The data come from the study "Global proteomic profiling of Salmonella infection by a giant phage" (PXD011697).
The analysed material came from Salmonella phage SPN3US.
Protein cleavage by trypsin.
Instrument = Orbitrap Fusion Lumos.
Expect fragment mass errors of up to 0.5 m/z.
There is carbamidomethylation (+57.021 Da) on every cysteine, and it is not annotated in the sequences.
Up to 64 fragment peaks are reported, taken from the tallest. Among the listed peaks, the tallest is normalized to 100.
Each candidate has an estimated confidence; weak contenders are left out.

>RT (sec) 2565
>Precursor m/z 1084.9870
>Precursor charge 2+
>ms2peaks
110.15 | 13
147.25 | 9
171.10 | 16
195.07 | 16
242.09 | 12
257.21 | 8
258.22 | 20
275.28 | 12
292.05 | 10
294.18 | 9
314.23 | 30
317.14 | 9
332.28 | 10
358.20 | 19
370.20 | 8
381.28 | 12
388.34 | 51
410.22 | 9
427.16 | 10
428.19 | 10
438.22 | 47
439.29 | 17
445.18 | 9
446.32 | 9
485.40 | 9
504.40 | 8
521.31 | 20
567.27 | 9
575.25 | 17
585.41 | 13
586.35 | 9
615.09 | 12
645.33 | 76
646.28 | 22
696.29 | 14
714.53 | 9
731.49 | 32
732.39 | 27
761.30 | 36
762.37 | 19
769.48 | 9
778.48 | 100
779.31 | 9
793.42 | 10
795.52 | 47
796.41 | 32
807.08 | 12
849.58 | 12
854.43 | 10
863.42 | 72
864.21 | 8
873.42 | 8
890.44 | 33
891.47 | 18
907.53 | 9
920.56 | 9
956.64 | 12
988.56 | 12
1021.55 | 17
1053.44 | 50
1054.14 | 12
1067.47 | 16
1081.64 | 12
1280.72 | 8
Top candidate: HGHNEADEPSATQPLM(ox)YQK - near certain, 99%
Modified residues: oxidation on M16 | Chemical formula: C91H137N27O33S | Calculated mass: 2167.9593 Da | Explained intensity: 28% | Bonds covered: 11 of 18 | Precursor neutral mass: 2167.959 Da
Ions assigned: y1 = 147.25; b2 = 195.07; y2-H2O = 257.21; y2 = 275.28; b3-H2O = 314.23; b3 = 332.28; y3 = 438.22; y3+i = 439.29; y4-H2O = 567.27; b5 = 575.25; y4 = 585.41; b6 = 646.28; b7 = 761.30; y6 = 795.52; b8-NH3 = 873.42; b8 = 890.44; b8+i = 891.47